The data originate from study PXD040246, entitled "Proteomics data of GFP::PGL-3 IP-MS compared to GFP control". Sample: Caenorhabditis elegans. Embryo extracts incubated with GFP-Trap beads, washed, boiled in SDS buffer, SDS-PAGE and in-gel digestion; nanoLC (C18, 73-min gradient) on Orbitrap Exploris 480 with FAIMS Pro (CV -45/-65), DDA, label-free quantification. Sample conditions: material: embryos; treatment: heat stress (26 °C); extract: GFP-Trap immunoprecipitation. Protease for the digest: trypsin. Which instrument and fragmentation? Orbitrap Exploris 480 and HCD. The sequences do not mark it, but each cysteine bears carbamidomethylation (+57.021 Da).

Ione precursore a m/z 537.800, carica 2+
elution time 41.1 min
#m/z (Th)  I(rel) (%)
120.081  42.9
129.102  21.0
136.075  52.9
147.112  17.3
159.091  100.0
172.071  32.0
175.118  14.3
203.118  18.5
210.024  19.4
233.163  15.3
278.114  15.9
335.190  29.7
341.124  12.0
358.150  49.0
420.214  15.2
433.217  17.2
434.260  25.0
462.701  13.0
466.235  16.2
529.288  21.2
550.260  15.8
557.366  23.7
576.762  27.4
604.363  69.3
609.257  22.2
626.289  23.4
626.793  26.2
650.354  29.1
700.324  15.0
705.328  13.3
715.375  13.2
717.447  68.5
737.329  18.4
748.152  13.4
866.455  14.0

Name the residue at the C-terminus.
Residue: lysine (K).

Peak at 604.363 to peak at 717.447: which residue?
The difference is 113.084, which corresponds to leucine or isoleucine (L/I), residue mass 113.084.

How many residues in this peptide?
10 residues in total.

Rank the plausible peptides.
NGWIAVVTSK
ID confidence: very strong

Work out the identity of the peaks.
129.102 (y1-H2O), 147.112 (y1), 159.091 (immonium W), 172.071 (b2), 335.190 (y3), 341.124 (b3-NH3), 358.150 (b3), 434.260 (y4), 529.288 (precursor-NH3^2), 604.363 (y6), 717.447 (y7)